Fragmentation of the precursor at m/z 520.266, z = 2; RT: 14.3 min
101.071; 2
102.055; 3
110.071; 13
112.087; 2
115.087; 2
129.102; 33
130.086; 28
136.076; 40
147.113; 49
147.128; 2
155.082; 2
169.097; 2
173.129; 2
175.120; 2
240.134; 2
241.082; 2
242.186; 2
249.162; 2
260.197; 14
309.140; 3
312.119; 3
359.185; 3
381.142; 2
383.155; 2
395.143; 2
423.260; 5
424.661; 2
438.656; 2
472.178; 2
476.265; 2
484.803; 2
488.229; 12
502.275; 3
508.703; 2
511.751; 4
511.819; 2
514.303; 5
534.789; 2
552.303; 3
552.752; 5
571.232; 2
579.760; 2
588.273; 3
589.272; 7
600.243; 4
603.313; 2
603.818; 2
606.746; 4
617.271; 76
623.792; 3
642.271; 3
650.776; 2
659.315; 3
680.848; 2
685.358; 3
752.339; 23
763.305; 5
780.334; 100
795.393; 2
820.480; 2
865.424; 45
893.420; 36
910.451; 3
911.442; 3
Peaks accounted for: 147.113 = y1, 260.197 = y2, 423.260 = y3, 552.303 = y4, 359.185 = b3, 488.229 = b4, 617.271 = b5, 309.140 = b5^2, 780.334 = b6, 893.420 = b7, 129.102 = y1-18, 130.086 = y1-17, 242.186 = y2-18, 600.243 = b5-17, 763.305 = b6-17, 589.272 = a5, 752.339 = a6, 865.424 = a7, 511.751 = parent-17^2, 102.055 = imm E, 112.087 = imm R-17, 136.076 = imm Y
Suggested sequence: RAMEEYIK
P(correct): 0.99
Alternatives: -
Mods: none
Bond coverage: 5 of 7
Protein: Uncharacterized protein (Amuc_1656, B2UM31)
Residues: 87-94
Species: Akkermansia muciniphila
Precursor neutral mass: 1038.517 Da
Order taken from the database: R1-M3

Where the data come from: The sample material stems from Akkermansia muciniphila ATCC BAA-835. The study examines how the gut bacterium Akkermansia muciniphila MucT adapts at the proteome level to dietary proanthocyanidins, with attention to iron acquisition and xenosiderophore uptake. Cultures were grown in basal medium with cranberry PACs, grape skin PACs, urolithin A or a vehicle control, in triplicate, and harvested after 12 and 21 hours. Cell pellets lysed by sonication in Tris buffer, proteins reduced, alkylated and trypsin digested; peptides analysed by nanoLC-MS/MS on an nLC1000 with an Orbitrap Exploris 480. The sample: strain: MucT (ATCC BAA-835); material: cells; medium: basal medium; treatment: vehicle control; time: 21 h. Digestion protease: trypsin. Instrument used: Orbitrap Exploris 480. Fragmentation used: HCD.